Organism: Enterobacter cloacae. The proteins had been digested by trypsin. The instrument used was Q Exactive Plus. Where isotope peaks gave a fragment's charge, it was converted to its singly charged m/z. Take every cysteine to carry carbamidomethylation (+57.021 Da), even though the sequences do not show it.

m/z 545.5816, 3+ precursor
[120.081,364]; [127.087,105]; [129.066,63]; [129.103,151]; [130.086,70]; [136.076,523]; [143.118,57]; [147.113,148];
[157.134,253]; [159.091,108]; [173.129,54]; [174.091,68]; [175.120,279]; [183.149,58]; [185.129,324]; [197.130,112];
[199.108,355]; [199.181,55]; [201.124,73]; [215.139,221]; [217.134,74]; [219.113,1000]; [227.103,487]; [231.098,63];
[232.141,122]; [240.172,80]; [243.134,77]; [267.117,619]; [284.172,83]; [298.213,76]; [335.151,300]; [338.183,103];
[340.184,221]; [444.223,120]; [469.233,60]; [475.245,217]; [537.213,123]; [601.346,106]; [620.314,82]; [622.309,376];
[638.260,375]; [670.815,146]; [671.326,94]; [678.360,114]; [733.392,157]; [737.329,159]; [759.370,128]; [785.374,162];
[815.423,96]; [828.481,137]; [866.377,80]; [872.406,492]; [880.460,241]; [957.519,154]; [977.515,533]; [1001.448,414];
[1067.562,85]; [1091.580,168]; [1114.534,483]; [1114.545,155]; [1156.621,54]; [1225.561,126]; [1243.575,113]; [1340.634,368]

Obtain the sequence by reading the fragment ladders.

For the precursor at m/z 545.5816 in charge state 3+, the neutral mass is 1633.723 Da.

From a start of water plus a proton (19.018), the y ions read from the C-terminal end:
y1 175.120: +156.102 = R
y2 338.183: +163.063 = Y
y3 475.245: +137.062 = H
y4 622.309: +147.064 = F
y5 785.374: +163.065 = Y
y6 872.406: +87.032 = S
y7 1001.448: +129.042 = E
y8 1114.534: +113.086 = L/I
y9 1243.575: +129.041 = E
y10 1340.634: +97.059 = P
MH+ minus the last y ion: 294.10 = a gap that could be F + M(+15.99), or M + Y

That gives [294.10]PELESYFHYR; these steps do not settle the rest. L = Leu or Ile.

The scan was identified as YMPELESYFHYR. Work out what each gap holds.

294.10: YM, 294.104 by calculation
Peptide mass: 1633.724 Da (calculated).

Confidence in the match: secure
Ions assigned: y1 175.120; y2 338.183; y3 475.245; y4 622.309; y5 785.374; y6 872.406; y7 1001.448; y8 1114.534; y9 1243.575; y10 1340.634; y10++ 670.815; y9-H2O 1225.561; a2 267.117; int PELE 469.233; imm(F) 120.081; imm(Y) 136.076